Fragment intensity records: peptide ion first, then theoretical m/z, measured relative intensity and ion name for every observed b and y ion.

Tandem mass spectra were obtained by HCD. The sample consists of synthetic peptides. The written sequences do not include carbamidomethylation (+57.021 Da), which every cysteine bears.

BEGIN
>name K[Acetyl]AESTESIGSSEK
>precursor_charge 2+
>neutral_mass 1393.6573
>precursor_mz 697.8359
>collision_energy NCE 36
147.113 : 140 y1; 242.150 : 969 b2; 276.155 : 80 y2;
363.187 : 280 y3; 371.193 : 649 b3; 450.219 : 280 y4;
458.225 : 40 b4; 507.241 : 999 y5; 559.272 : 10 b5;
620.325 : 320 y6; 707.357 : 539 y7; 775.347 : 10 b7;
836.400 : 230 y8; 937.447 : 300 y9; 1024.479 : 559 y10;
1153.522 : 619 y11; 1224.559 : 340 y12
END

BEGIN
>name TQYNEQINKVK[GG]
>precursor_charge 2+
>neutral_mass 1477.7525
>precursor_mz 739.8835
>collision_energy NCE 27
230.114 : 999 b2; 261.156 : 769 y1; 360.224 : 370 y2;
393.177 : 190 b3; 486.777 : 10 y7^2; 488.319 : 230 y3;
507.220 : 80 b4; 543.799 : 20 y8^2; 602.362 : 529 y4;
625.330 : 180 y9^2; 636.262 : 160 b5; 689.360 : 40 y10^2;
715.446 : 380 y5; 764.321 : 100 b6; 843.505 : 280 y6;
877.405 : 130 b7; 972.547 : 300 y7; 991.448 : 50 b8;
1086.590 : 430 y8; 1119.543 : 70 b9; 1218.611 : 390 b10;
1249.654 : 789 y9
END

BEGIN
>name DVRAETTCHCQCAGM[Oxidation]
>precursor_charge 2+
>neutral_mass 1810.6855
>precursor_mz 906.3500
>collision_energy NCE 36
166.053 : 140 y1; 215.103 : 31 b2; 223.075 : 250 y2;
294.112 : 109 y3; 371.204 : 156 b3; 442.241 : 62 b4;
454.142 : 265 y4; 520.164 : 94 y8^2; 535.738 : 156 b9^2;
571.283 : 219 b5; 582.201 : 94 y5; 615.753 : 468 b10^2;
672.331 : 125 b6; 679.782 : 843 b11^2; 742.232 : 156 y6;
759.798 : 999 b12^2; 773.379 : 219 b7; 795.316 : 656 b13^2;
799.302 : 62 y13^2; 823.827 : 593 b14^2; 848.837 : 328 y14^2;
879.291 : 140 y7; 933.409 : 375 b8; 1039.321 : 47 y8;
1070.468 : 562 b9; 1230.499 : 109 b10; 1358.558 : 62 b11
END

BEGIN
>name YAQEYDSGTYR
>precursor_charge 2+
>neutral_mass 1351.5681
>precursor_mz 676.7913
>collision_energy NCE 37
175.119 : 190 y1; 235.108 : 210 b2; 338.182 : 80 y2;
363.166 : 140 b3; 439.230 : 50 y3; 492.209 : 30 b4;
496.251 : 190 y4; 583.283 : 999 y5; 698.310 : 549 y6;
861.374 : 729 y7; 990.416 : 639 y8; 1118.475 : 230 y9;
1189.512 : 150 y10
END

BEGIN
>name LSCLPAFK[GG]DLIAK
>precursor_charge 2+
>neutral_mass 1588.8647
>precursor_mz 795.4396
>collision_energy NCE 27
147.113 : 30 y1; 201.123 : 30 b2; 218.150 : 40 y2;
331.234 : 20 y3; 361.154 : 290 b3; 444.318 : 20 y4;
474.238 : 100 b4; 558.824 : 190 y9^2; 615.366 : 30 y10^2;
695.382 : 50 y11^2; 738.898 : 50 y12^2; 789.396 : 20 b7;
801.483 : 40 y6; 948.551 : 50 y7; 1019.588 : 60 y8;
1116.641 : 999 y9; 1229.725 : 90 y10; 1372.729 : 30 b11;
1389.756 : 20 y11
END

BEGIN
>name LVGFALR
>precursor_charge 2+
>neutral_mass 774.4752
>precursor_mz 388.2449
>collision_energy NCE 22
175.119 : 10 y1; 213.160 : 190 b2; 270.181 : 20 b3;
331.703 : 20 y6^2; 359.240 : 30 y3; 506.309 : 30 y4;
563.330 : 999 y5; 662.398 : 110 y6
END

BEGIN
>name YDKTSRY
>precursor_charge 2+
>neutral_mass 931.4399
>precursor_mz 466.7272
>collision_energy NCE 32
182.081 : 60 y1; 279.098 : 90 b2; 327.682 : 220 y5^2;
338.182 : 20 y2; 376.190 : 120 b6^2; 385.196 : 370 y6^2;
407.193 : 20 b3; 425.214 : 230 y3; 508.240 : 80 b4;
526.262 : 999 y4; 654.357 : 609 y5; 751.373 : 50 b6;
769.384 : 579 y6
END

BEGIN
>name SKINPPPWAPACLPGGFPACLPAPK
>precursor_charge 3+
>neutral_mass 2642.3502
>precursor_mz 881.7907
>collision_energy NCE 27
147.113 : 50 y1; 244.166 : 70 y2; 412.255 : 110 y4;
427.234 : 80 y8^2; 443.261 : 50 b4; 496.272 : 30 b9^2;
525.340 : 40 y5; 540.314 : 40 b5; 606.316 : 649 y12^2;
660.332 : 100 b12^2; 662.858 : 40 y13^2; 685.370 : 30 y6;
716.874 : 170 b13^2; 793.911 : 30 b15^2; 822.422 : 50 b16^2;
826.918 : 60 y16^2; 853.460 : 529 y8; 862.437 : 60 y17^2;
895.956 : 30 b17^2; 920.499 : 30 b8; 955.476 : 30 y18^2;
991.536 : 250 b9; 1000.528 : 30 y9; 1052.529 : 50 y20^2;
1057.550 : 50 y10; 1101.055 : 90 y21^2; 1114.571 : 100 y11;
1159.626 : 40 b11; 1211.624 : 999 y12; 1319.656 : 90 b12;
1324.708 : 30 y13; 1432.741 : 260 b13; 1484.739 : 30 y14
END